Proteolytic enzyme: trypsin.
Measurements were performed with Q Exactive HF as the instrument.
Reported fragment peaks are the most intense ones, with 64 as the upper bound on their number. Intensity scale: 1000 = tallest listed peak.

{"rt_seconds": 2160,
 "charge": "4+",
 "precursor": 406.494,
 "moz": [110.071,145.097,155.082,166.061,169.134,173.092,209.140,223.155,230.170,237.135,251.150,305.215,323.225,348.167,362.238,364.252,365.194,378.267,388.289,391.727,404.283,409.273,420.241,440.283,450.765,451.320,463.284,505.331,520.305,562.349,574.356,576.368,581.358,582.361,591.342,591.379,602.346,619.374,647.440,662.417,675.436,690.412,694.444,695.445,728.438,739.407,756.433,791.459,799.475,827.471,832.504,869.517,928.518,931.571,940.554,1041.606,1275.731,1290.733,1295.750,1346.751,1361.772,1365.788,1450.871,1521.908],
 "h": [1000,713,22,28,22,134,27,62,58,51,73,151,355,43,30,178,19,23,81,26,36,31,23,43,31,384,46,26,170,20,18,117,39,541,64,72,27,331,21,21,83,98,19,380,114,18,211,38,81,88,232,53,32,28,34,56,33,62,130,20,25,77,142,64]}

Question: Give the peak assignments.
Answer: 451.320 y1, 582.361 y2, 695.445 y3, 832.504 y4, 931.571 y5, 791.459 b5, 928.518 b6, 1041.606 b7, 378.267 a1, 365.194 internal-QVH, 110.071 Imm-H, 305.215 whole tag

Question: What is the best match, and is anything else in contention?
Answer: [TMTpro]-TASQVHLMK[TMTpro] [0.99]

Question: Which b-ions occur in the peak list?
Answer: b5, b6 and b7.

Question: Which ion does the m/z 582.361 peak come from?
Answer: m/z 582.361 is labelled y2, which refers to the last 2 residues (MK), charge 1+.